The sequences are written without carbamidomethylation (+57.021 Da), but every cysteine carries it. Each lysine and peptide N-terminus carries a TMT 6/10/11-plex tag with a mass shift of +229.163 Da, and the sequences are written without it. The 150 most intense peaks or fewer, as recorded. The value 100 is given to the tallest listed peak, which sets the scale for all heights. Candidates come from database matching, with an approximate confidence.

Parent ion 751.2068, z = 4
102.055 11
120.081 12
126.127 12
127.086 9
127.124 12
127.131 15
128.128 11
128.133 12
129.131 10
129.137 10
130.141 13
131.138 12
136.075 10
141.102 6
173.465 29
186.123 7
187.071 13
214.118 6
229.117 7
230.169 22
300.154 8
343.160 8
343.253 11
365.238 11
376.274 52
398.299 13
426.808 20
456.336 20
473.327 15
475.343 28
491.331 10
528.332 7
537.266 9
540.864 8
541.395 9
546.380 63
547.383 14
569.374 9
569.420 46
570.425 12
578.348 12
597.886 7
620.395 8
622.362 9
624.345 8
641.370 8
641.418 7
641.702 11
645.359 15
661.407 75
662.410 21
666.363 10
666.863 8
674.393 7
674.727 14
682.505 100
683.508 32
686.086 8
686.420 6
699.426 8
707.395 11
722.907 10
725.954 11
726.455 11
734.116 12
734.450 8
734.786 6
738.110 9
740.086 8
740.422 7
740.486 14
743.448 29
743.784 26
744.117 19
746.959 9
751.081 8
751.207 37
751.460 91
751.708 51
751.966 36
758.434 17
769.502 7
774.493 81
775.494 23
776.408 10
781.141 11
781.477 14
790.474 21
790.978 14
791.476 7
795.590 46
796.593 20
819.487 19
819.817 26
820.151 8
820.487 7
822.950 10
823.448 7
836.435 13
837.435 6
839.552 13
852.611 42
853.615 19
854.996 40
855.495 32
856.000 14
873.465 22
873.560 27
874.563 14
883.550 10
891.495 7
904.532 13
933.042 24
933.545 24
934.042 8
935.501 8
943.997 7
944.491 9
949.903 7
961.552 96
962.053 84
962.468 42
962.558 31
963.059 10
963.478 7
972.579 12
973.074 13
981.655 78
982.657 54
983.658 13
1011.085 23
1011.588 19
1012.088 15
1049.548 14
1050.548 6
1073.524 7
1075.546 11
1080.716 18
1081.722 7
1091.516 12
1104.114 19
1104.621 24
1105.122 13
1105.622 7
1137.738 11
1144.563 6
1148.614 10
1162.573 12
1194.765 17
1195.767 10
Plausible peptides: unassigned
Observed mass: 3000.798 Da

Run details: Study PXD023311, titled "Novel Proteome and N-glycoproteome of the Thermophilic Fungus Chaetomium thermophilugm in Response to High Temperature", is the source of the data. The sample under study is from Thermochaetoides thermophila. Recorded for this sample: strain: CGMCC 3.17990; material: mycelium; medium: CCM medium; time: 3 days growth; temperature: 30, 50 and 55 °C mixed in one TMT set; fraction: 1. The proteins were cleaved with trypsin. Fragmentation: HCD; instrument: Q Exactive Plus.